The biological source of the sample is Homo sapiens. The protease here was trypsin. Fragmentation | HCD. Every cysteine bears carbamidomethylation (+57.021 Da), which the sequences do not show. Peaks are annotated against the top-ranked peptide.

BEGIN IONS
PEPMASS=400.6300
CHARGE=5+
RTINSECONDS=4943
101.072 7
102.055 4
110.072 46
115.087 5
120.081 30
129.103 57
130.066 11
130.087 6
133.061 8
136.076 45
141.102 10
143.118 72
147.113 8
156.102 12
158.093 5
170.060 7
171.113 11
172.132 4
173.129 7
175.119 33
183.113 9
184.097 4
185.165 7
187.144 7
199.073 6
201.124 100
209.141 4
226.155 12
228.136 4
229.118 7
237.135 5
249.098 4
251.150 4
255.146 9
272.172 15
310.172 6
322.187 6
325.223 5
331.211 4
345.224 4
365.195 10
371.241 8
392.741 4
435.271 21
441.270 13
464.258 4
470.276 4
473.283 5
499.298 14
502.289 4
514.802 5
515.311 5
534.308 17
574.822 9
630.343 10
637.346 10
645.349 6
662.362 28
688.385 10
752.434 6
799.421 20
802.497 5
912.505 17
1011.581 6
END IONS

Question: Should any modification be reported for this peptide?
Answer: Nope.

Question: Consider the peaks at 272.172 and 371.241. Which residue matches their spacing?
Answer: Difference 99.069, in line with valine (V) (residue mass 99.068).

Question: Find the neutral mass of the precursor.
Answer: The m/z less the proton mass (1.00728), all multiplied by 5, is 1998.114 Da.

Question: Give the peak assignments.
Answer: {"y1 +R": 175.119, "y2 +P": 272.172, "y3 +V": 371.241, "y4 +Q": 499.298, "y5 +Y": 662.362, "y6 +H": 799.421, "y7 +I": 912.505, "y8 +V": 1011.581, "y9^2+ +H": 574.822, "y11^2+ +VQ": 688.385, "y12^2+ +K": 752.434, "y13^3+ +P": 534.308, "b2 +GL": 171.113, "y1-17": 158.093, "y2-17": 255.146, "y10-17^2+": 630.343, "a2": 143.118, "internal LD-28": 201.124, "internal HV-28": 209.141, "internal PK": 226.155, "internal VQ": 228.136, "internal LD": 229.118, "internal HV": 237.135, "internal IH": 251.150, "internal PKV": 325.223, "internal VQH": 365.195, "imm. Q": 101.072, "imm. H": 110.072, "imm. Y": 136.076}

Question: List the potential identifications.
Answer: GLDIPKVQHVIHYQVPR
Confidence: 0.99

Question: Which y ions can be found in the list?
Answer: y1, y2, y3, y4, y5, y6, y7, y8, y9, y11, y12 and y13.